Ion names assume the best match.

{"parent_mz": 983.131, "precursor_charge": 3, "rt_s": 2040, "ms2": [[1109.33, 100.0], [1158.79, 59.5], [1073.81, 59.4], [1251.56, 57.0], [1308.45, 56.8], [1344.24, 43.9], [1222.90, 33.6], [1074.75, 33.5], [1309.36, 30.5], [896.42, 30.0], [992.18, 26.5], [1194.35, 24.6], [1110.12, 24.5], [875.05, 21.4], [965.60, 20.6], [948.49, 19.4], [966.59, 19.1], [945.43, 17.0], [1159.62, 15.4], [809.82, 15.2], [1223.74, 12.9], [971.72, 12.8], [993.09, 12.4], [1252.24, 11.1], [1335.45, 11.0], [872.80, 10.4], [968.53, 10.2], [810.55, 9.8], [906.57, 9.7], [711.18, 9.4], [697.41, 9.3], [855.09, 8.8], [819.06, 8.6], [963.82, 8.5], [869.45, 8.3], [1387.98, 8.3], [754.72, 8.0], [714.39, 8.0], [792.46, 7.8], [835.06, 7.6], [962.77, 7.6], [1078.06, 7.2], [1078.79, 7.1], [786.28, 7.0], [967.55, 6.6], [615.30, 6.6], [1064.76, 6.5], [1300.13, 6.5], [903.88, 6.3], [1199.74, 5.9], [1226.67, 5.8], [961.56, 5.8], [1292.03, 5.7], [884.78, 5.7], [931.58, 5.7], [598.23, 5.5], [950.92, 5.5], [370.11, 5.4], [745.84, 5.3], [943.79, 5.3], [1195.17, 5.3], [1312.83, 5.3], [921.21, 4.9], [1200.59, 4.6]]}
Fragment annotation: 1109.33 (y18++); 1158.79 (y19++); 1073.81 (y17++); 1251.56 (y22++); 1308.45 (y23++); 1222.90 (y21++); 896.42 (y24+++); 992.18 (y16++); 1194.35 (y20++); 875.05 (y14++); 965.60 (b10); 948.49 (b10-NH3); 945.43 (y25+++); 872.80 (y23+++); 711.18 (y11++); 714.39 (b8-NH3); 615.30 (b7-NH3); 1199.74 (b12); 370.11 (y6++); 943.79 (y15++); 1312.83 (b13); 1200.59 (b12 isotope)
Interpretation: NFANGGAVAYPHIQSPYEYEEAAHRR
Est. probability: 99%
Molecular formula: C131H187N39O40 | Calculated mass: 2946.3798 Da | Intensity explained: 56% | Bond coverage: 15 of 25 | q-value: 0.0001 | Taxon: Trypanosoma brucei | Measured neutral mass: 2946.371 Da | Order taken from the database: Q14-S15, P16-E20, E21-R26

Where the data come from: The origin of the sample is Trypanosoma brucei brucei TREU927. Affinity-purified small subunit assembly intermediate of the Trypanosoma brucei mitochondrial ribosome was analysed by LC-MS/MS to inventory mitoribosomal proteins and maturation factors. The inventory supported a cryo-EM structure. No comparison groups are designed. Recorded for this sample: strain: TREU927; material: affinity-purified mitoribosomal small subunit assembly intermediate. The proteins were cleaved with trypsin. Recorded on LTQ Orbitrap Elite. Low-resolution MS/MS; allow 0.5 m/z on fragment masses.